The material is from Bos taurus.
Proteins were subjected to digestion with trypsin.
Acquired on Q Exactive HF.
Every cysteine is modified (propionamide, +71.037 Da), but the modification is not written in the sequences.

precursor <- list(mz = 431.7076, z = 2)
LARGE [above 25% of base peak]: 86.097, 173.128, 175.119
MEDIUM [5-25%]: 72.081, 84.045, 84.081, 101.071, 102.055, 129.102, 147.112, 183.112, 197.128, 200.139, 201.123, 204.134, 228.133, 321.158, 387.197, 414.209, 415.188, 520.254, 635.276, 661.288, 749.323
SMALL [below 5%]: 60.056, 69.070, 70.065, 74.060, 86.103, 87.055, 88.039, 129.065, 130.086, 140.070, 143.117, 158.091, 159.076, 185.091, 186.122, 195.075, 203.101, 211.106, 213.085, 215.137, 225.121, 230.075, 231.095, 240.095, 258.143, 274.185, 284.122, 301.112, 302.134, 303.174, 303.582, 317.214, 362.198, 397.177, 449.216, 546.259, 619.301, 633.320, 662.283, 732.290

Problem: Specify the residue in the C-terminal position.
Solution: Lysine, symbol K.

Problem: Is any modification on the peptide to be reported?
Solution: No modifications to list.

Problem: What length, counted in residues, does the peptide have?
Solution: It contains 7 residues.

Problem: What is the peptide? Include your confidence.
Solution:
1. INDAQCK: 99%

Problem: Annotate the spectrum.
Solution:
immonium Q-NH3: 84.045
immonium K-NH3: 84.081
immonium L/I: 86.097
immonium N: 87.055
immonium D: 88.039
immonium Q: 101.071
y_1-H2O: 129.102
y_1-NH3: 130.086
y_1: 147.112
a_2: 200.139
b_2-NH3: 211.106
b_2: 228.133
int(ND): 230.075
int(NDA): 301.112
y_2: 321.158
y_3: 449.216
y_4: 520.254
y_5: 635.276
y_6-NH3: 732.290
y_6: 749.323

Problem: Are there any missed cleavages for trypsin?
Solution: No missed cleavages.

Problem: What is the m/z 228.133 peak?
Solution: The ion at m/z 228.133 is b_2, corresponding to the first 2 residues (IN), charge 1+.